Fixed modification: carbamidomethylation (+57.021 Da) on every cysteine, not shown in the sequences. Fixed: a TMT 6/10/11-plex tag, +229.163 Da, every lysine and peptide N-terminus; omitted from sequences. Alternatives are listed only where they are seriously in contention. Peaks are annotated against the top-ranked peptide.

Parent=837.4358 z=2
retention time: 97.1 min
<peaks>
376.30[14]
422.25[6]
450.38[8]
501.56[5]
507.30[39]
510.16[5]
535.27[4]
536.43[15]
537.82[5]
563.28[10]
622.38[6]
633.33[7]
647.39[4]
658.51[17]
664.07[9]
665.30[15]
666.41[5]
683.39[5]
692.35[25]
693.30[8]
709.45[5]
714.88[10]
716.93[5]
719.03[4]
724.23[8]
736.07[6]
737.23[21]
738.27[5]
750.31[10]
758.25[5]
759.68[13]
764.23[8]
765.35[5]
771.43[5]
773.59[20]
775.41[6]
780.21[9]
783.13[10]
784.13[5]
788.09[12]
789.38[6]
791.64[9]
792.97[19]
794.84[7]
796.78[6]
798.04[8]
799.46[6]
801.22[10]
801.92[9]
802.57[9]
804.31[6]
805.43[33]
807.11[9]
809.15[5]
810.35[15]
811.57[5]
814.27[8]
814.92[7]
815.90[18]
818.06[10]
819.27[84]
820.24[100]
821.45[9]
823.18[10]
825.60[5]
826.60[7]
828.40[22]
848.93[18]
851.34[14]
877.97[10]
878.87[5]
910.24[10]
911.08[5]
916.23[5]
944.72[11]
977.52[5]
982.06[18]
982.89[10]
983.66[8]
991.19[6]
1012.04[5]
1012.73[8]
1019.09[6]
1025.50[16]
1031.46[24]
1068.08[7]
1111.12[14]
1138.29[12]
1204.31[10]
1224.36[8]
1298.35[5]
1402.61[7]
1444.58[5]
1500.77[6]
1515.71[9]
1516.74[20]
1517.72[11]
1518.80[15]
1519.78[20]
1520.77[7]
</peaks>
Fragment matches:
  376.30 y1 +K
  536.43 y2 +C
  665.30 y3 +E
  764.23 y4 +V
  851.34 y5 +S
  1224.36 y8 +LEM
  450.38 b2 +GY
  563.28 b3 +L
  692.35 b4 +E
  910.24 b6 +MS
  647.39 y3-H2O
  805.43 b5-H2O
  422.25 a2
  535.27 a3
  828.40 prec-H2O^2
  666.41 y3 13C
  693.30 b4 13C
  765.35 y4 13C
  911.08 b6 13C
Best candidate: GYLEMSVECK
Estimated confidence: confident
Molecular formula: C67[13C]8H122N14[15N]2O22S2 | Precursor error: +0.0 ppm | Intensity explained: 19% | Backbone bonds with an ion: 8 of 9 | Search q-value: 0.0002 | Protein's organism: Homo sapiens | Neutral mass: 1672.857 Da

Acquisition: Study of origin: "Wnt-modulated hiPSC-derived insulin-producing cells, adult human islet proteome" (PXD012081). Species: Homo sapiens. Conditions of this sample: run type: fraction series; material: hiPSC-derived pancreatic endocrine cells and adult pancreatic islets (mixed in TMT pool); extract: basic pH reversed-phase peptide fraction. The proteins underwent trypsin digestion. Tandem mass spectra were obtained on Orbitrap Fusion by means of CID fragmentation. The fragment scans are low resolution (about ±0.5 m/z).